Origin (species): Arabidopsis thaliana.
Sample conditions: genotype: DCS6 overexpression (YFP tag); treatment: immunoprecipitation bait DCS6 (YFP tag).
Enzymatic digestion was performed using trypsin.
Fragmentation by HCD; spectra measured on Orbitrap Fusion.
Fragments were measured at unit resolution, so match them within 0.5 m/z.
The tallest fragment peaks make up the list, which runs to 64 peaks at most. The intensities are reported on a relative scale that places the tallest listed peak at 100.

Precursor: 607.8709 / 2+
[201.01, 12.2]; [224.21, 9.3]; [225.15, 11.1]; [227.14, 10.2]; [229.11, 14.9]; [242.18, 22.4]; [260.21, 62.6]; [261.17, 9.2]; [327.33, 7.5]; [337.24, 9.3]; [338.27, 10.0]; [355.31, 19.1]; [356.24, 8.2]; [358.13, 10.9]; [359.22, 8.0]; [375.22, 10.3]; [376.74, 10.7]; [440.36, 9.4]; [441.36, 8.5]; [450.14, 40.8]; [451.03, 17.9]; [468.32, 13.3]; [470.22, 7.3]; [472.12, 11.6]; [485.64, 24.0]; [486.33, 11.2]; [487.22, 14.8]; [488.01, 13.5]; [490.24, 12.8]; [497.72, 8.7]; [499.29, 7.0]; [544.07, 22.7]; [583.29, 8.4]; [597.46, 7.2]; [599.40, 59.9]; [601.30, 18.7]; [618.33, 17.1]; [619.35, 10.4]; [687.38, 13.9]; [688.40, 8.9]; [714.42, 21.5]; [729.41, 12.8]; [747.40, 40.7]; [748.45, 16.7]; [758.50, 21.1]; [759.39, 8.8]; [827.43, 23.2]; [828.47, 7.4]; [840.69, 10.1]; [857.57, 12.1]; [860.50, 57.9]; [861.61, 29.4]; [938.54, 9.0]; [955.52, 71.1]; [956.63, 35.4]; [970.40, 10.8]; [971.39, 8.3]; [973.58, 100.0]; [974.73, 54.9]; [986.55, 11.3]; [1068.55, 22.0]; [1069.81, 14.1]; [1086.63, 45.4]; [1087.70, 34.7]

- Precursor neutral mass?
  The calculation (m/z − 1.00728) × 2 returns 1213.727 Da.

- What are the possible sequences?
  KLLIEKDDLK, probability 99%

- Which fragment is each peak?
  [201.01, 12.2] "?"; [224.21, 9.3] "b2-H2O"; [225.15, 11.1] "b2-NH3"; [227.14, 10.2] "?"; [229.11, 14.9] "?"; [242.18, 22.4] "b2"; [260.21, 62.6] "y2"; [261.17, 9.2] "?"; [327.33, 7.5] "a3"; [337.24, 9.3] "b3-H2O"; [338.27, 10.0] "b3-NH3"; [355.31, 19.1] "b3"; [356.24, 8.2] "?"; [358.13, 10.9] "?"; [359.22, 8.0] "?"; [375.22, 10.3] "y3"; [376.74, 10.7] "?"; [440.36, 9.4] "a4"; [441.36, 8.5] "?"; [450.14, 40.8] "?"; [451.03, 17.9] "?"; [468.32, 13.3] "b4"; [470.22, 7.3] "?"; [472.12, 11.6] "?"; [485.64, 24.0] "?"; [486.33, 11.2] "?"; [487.22, 14.8] "?"; [488.01, 13.5] "?"; [490.24, 12.8] "y4"; [497.72, 8.7] "?"; [499.29, 7.0] "?"; [544.07, 22.7] "y9++"; [583.29, 8.4] "?"; [597.46, 7.2] "b5"; [599.40, 59.9] "?"; [601.30, 18.7] "y5-NH3"; [618.33, 17.1] "y5"; [619.35, 10.4] "?"; [687.38, 13.9] "?"; [688.40, 8.9] "?"; [714.42, 21.5] "?"; [729.41, 12.8] "y6-H2O"; [747.40, 40.7] "y6"; [748.45, 16.7] "y6 isotope"; [758.50, 21.1] "?"; [759.39, 8.8] "?"; [827.43, 23.2] "?"; [828.47, 7.4] "?"; [840.69, 10.1] "?"; [857.57, 12.1] "?"; [860.50, 57.9] "y7"; [861.61, 29.4] "y7 isotope"; [938.54, 9.0] "b8-NH3"; [955.52, 71.1] "b8"; [956.63, 35.4] "b8 isotope"; [970.40, 10.8] "?"; [971.39, 8.3] "?"; [973.58, 100.0] "y8"; [974.73, 54.9] "y8 isotope"; [986.55, 11.3] "?"; [1068.55, 22.0] "b9"; [1069.81, 14.1] "?"; [1086.63, 45.4] "y9"; [1087.70, 34.7] "y9 isotope"

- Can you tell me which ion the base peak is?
  mz=973.58; ion=y8; description=the last 8 residues (LIEKDDLK), charge 1+

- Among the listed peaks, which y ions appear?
  y2, y3, y4, y5, y6, y7, y8 and y9.

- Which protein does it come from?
  Beta carbonic anhydrase 2, chloroplastic (BCA2, P42737), residues 87 to 96; the same sequence is also encoded elsewhere (other genes: 4).